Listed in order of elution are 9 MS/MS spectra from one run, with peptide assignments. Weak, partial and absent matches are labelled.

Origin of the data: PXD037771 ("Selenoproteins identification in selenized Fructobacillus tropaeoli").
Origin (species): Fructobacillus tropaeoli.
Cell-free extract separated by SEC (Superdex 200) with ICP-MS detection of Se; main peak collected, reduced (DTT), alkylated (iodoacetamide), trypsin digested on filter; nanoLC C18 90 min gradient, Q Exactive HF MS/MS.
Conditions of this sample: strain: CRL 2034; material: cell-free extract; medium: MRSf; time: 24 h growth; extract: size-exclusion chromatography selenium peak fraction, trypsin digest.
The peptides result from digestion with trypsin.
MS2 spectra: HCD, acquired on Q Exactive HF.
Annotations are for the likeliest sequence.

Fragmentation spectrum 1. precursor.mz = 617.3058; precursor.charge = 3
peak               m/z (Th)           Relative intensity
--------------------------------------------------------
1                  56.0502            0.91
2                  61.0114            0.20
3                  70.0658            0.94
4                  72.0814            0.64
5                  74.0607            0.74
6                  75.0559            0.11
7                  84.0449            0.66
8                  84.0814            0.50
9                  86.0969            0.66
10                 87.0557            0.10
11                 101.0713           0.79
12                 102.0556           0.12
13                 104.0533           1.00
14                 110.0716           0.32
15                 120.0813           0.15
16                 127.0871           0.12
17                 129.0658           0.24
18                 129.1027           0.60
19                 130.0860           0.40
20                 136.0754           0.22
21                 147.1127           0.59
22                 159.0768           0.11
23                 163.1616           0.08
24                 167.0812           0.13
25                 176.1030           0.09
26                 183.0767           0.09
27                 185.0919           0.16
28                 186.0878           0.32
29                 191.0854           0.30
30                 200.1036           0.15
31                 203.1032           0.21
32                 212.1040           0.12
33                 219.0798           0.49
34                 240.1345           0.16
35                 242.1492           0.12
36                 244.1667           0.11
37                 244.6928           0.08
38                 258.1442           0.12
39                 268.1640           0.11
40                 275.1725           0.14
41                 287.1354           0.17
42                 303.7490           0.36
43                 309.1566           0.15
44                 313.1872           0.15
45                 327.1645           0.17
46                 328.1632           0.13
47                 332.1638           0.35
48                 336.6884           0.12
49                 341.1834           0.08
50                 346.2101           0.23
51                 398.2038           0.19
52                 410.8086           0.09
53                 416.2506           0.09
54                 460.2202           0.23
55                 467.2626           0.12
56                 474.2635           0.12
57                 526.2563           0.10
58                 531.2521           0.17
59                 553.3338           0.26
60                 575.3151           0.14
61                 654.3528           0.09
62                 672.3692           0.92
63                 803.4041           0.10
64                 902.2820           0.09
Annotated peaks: 104.0533 is M immonium, 70.0658 is P immonium, 672.3692 is y6, 101.0713 is Q immonium, 74.0607 is y1++, 84.0449 is Q-NH3 immonium, 86.0969 is L/I immonium, 129.1027 is y1-H2O, 147.1127 is y1, 84.0814 is K-NH3 immonium, 219.0798 is b2, 130.0860 is y1-NH3, 332.1638 is b3, 186.0878 is int(GQ), 191.0854 is a2, 460.2202 is b4, 346.2101 is y3, 203.1032 is int(TT), 398.2038 is int(PTQA), 531.2521 is b5, 287.1354 is int(TGQ), 327.1645 is int(PTQ), 185.0919 is int(TT-H2O), 309.1566 is int(PTQ-H2O), 313.1872 is int(ALQ), 200.1036 is int(QA), 575.3151 is y5, 275.1725 is y2, 328.1632 is int(QAQ), 242.1492 is int(LQ), 467.2626 is b5-CH4SO, 336.6884 is y6++, 258.1442 is y2-NH3, 474.2635 is y4, 159.0768 is int(TG), 268.1640 is b3-CH4SO, 803.4041 is y7, 654.3528 is y6-H2O
Interpretation: M[Oxidation]ALQAQTTGQMPTQAQK selected as M+1 - almost certain

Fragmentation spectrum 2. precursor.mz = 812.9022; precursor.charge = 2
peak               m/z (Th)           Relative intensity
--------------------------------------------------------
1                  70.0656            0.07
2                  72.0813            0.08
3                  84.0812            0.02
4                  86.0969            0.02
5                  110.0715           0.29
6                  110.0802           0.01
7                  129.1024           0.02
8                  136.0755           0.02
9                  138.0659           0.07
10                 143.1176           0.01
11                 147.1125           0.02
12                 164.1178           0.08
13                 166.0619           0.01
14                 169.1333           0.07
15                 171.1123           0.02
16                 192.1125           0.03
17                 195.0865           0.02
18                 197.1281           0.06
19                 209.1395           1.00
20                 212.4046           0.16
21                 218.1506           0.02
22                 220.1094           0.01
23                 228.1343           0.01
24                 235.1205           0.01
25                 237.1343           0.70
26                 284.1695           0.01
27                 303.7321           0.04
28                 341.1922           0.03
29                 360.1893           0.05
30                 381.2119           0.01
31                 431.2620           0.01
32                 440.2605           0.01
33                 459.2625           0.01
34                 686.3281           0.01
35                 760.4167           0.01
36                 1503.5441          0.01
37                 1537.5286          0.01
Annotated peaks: 209.1395 is a2, 237.1343 is b2, 110.0715 is H immonium, 72.0813 is V immonium, 169.1333 is int(VP-CO), 70.0656 is P immonium, 197.1281 is int(VP), 360.1893 is int(PVY), 341.1922 is y3, 136.0755 is Y immonium, 129.1024 is y1-H2O, 84.0812 is K-NH3 immonium, 147.1125 is y1, 195.0865 is int(GH), 284.1695 is y2, 228.1343 is int(VQ), 686.3281 is y6, 459.2625 is int(VPVY), 440.2605 is y4
Interpretation: HVPVYVQDDMVGHK selected as M+1 - highly likely

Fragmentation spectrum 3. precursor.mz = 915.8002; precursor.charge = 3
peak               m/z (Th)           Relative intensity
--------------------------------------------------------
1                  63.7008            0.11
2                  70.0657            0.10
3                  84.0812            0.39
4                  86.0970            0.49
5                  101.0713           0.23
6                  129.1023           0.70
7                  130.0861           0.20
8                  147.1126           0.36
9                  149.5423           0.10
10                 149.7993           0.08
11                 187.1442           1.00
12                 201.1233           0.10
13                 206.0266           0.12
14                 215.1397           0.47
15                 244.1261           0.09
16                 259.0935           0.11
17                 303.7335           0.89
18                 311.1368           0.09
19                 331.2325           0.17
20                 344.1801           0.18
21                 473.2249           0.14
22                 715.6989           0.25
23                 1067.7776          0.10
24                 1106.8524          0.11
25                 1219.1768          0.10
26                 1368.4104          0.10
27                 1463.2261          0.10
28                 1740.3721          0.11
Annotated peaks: 187.1442 is a2, 129.1023 is y1-H2O, 86.0970 is L/I immonium, 215.1397 is b2, 84.0812 is K-NH3 immonium, 147.1126 is y1, 101.0713 is Q immonium, 130.0861 is y1-NH3, 344.1801 is b3, 331.2325 is y3, 473.2249 is b4, 259.0935 is int(EE), 70.0657 is P immonium, 201.1233 is int(LS)
Interpretation: TLEEVGDKLSDDDKKPTQDALDALK selected as M+1 - about even

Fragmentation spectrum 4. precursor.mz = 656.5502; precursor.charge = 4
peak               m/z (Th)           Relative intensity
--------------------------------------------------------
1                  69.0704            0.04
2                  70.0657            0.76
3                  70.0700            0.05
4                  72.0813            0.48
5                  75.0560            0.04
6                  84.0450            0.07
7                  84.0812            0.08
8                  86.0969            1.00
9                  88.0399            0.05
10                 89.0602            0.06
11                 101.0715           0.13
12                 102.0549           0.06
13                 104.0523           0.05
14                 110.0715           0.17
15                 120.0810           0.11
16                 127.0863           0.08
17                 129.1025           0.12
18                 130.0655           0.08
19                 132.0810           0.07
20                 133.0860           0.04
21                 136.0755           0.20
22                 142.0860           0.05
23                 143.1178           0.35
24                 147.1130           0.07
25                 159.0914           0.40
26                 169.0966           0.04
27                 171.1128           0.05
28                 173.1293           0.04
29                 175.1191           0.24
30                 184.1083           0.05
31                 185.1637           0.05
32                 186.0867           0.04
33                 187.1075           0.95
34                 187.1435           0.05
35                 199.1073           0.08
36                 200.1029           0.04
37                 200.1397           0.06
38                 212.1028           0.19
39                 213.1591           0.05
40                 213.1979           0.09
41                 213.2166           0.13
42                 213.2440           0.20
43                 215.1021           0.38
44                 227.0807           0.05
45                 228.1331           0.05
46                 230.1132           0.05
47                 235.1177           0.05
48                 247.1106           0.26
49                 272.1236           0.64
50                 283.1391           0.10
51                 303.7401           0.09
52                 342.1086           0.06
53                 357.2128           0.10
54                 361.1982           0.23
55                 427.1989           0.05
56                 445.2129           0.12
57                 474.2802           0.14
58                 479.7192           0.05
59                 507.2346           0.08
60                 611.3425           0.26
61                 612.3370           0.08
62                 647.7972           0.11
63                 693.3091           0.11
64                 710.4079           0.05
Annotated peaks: 86.0969 is L/I immonium, 187.1075 is a2, 70.0657 is P immonium, 272.1236 is b3, 72.0813 is V immonium, 159.0914 is W immonium, 215.1021 is b2, 143.1178 is int(GI-CO), 175.1191 is y1, 136.0755 is Y immonium, 212.1028 is int(PN), 110.0715 is H immonium, 101.0715 is Q immonium, 693.3091 is y6, 283.1391 is int(PNA), 507.2346 is y5, 84.0450 is E-H2O immonium, 102.0549 is E immonium, 200.1397 is int(IN-CO), 88.0399 is a1, 171.1128 is int(GI), 228.1331 is int(IN), 104.0523 is M immonium, 479.7192 is y8++, 184.1083 is int(PN-CO), 235.1177 is int(PH), 186.0867 is int(NA)
Interpretation: DVGIPNAEEHINDYPHQWSGGMR selected as M+1 - more likely than not

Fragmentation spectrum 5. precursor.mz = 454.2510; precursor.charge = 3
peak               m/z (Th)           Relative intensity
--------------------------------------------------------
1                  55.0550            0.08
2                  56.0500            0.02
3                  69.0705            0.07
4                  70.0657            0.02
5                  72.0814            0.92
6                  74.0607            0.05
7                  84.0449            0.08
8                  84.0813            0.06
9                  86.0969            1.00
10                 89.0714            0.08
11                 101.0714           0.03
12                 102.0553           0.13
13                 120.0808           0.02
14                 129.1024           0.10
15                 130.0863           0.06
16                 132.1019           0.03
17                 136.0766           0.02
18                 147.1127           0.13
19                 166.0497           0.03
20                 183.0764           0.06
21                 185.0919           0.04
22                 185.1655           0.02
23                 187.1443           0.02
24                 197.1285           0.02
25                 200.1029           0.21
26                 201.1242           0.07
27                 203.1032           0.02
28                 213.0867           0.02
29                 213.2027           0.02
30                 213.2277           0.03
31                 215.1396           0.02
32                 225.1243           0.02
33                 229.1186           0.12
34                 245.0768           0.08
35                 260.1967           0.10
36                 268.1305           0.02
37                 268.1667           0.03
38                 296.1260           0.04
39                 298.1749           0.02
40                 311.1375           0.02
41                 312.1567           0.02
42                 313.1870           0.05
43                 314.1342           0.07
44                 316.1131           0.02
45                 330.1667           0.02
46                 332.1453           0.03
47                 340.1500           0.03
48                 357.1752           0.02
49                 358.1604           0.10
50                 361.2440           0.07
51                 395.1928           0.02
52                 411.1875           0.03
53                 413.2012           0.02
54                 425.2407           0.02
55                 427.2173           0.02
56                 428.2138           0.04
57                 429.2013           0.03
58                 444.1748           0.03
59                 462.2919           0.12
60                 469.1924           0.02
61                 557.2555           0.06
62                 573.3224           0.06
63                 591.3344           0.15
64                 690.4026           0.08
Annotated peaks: 86.0969 is L/I immonium, 72.0814 is V immonium, 200.1029 is b2, 591.3344 is y5, 147.1127 is y1, 102.0553 is E immonium, 462.2919 is y4, 229.1186 is int(LD), 358.1604 is int(LDE), 260.1967 is y2, 129.1024 is y1-H2O, 245.0768 is int(DE), 84.0449 is E-H2O immonium, 690.4026 is y6, 201.1242 is int(LD-CO), 314.1342 is int(ETT-H2O), 361.2440 is y3, 183.0764 is b2-NH3, 84.0813 is K-NH3 immonium, 557.2555 is b5, 573.3224 is y5-H2O, 130.0863 is y1-NH3, 313.1870 is b3, 74.0607 is y1++, 185.0919 is int(TT-H2O), 428.2138 is b4, 101.0714 is Q immonium, 340.1500 is int(LDE-H2O), 332.1453 is int(ETT), 411.1875 is b4-NH3, 197.1285 is int(TL-H2O), 187.1443 is int(TL-CO), 312.1567 is int(VET-H2O), 215.1396 is int(TL), 357.1752 is int(QLD), 330.1667 is int(VET), 203.1032 is int(TT)
Interpretation: AQLDEIVETTLK selected as M+1 - almost certain

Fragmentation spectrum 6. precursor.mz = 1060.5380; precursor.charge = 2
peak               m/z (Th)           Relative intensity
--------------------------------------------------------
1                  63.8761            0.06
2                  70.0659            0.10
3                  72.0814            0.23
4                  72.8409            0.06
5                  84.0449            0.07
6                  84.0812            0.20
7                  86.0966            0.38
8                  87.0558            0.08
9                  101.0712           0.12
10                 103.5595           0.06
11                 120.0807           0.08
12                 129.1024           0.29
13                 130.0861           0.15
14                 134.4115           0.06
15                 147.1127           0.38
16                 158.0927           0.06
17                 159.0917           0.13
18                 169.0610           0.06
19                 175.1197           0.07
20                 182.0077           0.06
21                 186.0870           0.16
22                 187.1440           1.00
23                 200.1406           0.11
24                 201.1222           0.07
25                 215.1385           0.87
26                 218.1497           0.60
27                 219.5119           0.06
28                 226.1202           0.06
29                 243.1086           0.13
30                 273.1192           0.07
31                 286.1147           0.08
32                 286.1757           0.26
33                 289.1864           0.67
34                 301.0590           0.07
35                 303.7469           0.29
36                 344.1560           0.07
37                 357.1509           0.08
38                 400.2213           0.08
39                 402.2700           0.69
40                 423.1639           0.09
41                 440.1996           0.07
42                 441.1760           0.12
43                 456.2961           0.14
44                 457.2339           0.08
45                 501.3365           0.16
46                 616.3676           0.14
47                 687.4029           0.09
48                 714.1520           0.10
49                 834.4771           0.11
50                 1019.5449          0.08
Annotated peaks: 187.1440 is a2, 215.1385 is b2, 402.2700 is y4, 289.1864 is y3, 218.1497 is y2, 147.1127 is y1, 86.0966 is L/I immonium, 129.1024 is y1-H2O, 286.1757 is b3, 72.0814 is V immonium, 84.0812 is K-NH3 immonium, 186.0870 is int(AN), 501.3365 is y5, 130.0861 is y1-NH3, 616.3676 is y6, 159.0917 is W immonium, 243.1086 is int(NQ), 101.0712 is Q immonium, 200.1406 is y2-H2O, 834.4771 is y8, 687.4029 is y7, 87.0558 is N immonium, 120.0807 is F immonium, 400.2213 is b4, 286.1147 is int(NGN), 357.1509 is int(ANGN), 273.1192 is int(GNT), 201.1222 is y2-NH3, 84.0449 is Q-NH3 immonium, 158.0927 is int(AN-CO)
Interpretation: TIANGNTWNANQFADVLAAK selected as M+1 - highly likely

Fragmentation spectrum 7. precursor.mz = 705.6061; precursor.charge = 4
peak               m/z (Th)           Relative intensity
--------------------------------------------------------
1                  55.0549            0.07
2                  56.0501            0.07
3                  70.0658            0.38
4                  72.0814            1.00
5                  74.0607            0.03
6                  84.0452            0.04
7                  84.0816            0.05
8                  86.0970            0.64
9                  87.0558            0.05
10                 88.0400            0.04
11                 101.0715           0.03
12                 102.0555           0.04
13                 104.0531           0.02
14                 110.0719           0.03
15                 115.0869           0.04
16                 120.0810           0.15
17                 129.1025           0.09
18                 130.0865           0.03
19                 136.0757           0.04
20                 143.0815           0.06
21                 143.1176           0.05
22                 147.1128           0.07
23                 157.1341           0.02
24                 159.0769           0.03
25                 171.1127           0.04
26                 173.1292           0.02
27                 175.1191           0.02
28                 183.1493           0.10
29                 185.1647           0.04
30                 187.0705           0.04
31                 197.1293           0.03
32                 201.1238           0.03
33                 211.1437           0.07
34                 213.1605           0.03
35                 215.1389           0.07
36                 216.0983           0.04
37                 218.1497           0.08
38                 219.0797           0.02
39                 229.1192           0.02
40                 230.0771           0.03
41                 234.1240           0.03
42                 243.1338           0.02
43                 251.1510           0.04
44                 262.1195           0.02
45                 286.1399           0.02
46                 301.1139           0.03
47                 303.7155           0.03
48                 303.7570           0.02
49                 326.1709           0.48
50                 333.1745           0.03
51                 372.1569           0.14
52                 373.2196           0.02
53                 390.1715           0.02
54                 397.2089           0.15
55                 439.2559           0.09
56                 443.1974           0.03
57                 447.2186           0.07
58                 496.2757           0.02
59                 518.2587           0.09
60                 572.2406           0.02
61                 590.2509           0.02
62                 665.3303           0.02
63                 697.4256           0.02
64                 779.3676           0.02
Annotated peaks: 72.0814 is V immonium, 86.0970 is L/I immonium, 326.1709 is b3-CH4SO, 70.0658 is P immonium, 397.2089 is b4-CH4SO, 120.0810 is F immonium, 372.1569 is b3-H2O, 183.1493 is int(LP-CO), 439.2559 is int(LPID), 129.1025 is y1-H2O, 518.2587 is y5, 218.1497 is y2, 147.1128 is y1, 447.2186 is y4, 211.1437 is int(LP), 215.1389 is a2, 143.0815 is int(AA), 87.0558 is N immonium, 84.0816 is K-NH3 immonium, 143.1176 is int(AV-CO), 187.0705 is int(DA), 171.1127 is int(AV), 84.0452 is E-H2O immonium, 115.0869 is int(AA-CO), 88.0400 is D immonium, 102.0555 is a1, 185.1647 is int(LV-CO), 230.0771 is int(DN), 333.1745 is y3, 201.1238 is y2-NH3, 74.0607 is y1++, 213.1605 is int(LV), 443.1974 is b4-H2O, 301.1139 is int(ADN), 130.0865 is y1-NH3, 159.0769 is int(DA-CO), 234.1240 is int(NF-CO), 243.1338 is b2, 665.3303 is y6, 390.1715 is b3, 262.1195 is int(NF), 590.2509 is b5, 219.0797 is int(M[Oxidation]A), 229.1192 is int(ID), 779.3676 is y7, 572.2406 is b5-H2O, 496.2757 is int(PIDAV), 104.0531 is M immonium, 286.1399 is int(DAV)
Interpretation: ELM[Oxidation]AEAGDKLVLPIDAVAADNFANDAK selected as M+2 - highly likely

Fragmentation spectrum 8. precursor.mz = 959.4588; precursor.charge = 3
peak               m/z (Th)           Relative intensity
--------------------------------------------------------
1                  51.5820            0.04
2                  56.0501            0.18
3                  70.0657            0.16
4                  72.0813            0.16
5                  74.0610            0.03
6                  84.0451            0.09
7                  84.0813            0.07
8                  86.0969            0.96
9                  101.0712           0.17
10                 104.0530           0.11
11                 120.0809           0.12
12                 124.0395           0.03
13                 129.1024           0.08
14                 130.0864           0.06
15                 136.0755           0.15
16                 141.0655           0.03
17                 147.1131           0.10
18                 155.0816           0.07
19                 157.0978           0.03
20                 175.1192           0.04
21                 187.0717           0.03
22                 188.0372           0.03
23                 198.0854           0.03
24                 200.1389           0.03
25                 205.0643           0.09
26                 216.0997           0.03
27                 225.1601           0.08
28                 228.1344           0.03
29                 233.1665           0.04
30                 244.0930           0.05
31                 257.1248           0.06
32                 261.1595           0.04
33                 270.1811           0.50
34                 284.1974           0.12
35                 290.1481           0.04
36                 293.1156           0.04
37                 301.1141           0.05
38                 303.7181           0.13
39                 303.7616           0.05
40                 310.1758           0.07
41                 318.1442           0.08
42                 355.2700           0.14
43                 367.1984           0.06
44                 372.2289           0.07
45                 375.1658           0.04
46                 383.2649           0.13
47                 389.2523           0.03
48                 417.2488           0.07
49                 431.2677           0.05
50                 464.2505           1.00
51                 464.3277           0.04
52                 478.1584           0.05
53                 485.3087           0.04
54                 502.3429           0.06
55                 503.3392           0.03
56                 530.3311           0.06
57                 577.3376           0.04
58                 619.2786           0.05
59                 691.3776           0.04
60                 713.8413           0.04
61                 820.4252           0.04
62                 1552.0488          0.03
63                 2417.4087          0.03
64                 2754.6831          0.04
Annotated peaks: 464.2505 is y4, 86.0969 is L/I immonium, 270.1811 is b3, 101.0712 is Q immonium, 70.0657 is P immonium, 72.0813 is V immonium, 136.0755 is Y immonium, 355.2700 is a4, 383.2649 is b4, 284.1974 is int(GLL), 120.0809 is F immonium, 104.0530 is M immonium, 147.1131 is y1, 84.0451 is E-H2O immonium, 205.0643 is int(GM[Oxidation]), 318.1442 is int(PGY), 129.1024 is a2, 155.0816 is int(PG), 84.0813 is K-NH3 immonium, 310.1758 is y2, 130.0864 is y1-NH3, 367.1984 is y3, 530.3311 is b5, 502.3429 is a5, 257.1248 is int(QQ), 431.2677 is int(GLLF), 301.1141 is int(N[Deamidated]GQ), 244.0930 is int(EN), 577.3376 is y5, 820.4252 is y7, 691.3776 is y6, 261.1595 is int(LF), 233.1665 is int(LF-CO), 293.1156 is int(YE), 157.0978 is b2, 200.1389 is int(NL-CO), 228.1344 is int(NL), 216.0997 is int(SQ), 198.0854 is int(SQ-H2O), 74.0610 is y1++
Interpretation: VGLLFN[Deamidated]GQGSQQAGM[Oxidation]GTDLYENLPGYK selected as M+2 - more likely than not / VGLLFNGQGSQQ[Deamidated]AGM[Oxidation]GTDLYENLPGYK selected as M+2 - less likely

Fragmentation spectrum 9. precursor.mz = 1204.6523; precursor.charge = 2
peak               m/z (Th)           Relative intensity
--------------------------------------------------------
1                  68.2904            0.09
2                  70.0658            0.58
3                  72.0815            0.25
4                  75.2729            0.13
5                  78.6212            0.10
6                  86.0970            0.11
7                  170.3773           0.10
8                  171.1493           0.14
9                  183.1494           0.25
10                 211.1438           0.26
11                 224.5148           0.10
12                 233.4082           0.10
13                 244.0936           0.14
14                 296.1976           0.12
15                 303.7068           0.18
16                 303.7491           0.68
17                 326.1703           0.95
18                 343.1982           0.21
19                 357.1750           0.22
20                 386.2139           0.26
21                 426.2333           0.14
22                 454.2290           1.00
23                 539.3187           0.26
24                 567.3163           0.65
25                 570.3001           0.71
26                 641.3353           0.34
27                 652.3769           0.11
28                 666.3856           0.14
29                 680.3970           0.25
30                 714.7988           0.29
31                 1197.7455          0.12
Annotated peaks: 454.2290 is int(PLDQ), 326.1703 is int(PLD), 570.3001 is y5, 567.3163 is int(PLDQI), 70.0658 is P immonium, 641.3353 is y6, 386.2139 is y3, 680.3970 is int(PLDQIL), 72.0815 is V immonium, 357.1750 is int(LDQ), 171.1493 is a2, 296.1976 is b3, 652.3769 is b6, 86.0970 is L/I immonium
Interpretation: VVPLDQILVETDAPYLAPSPNR selected as M+1 - about even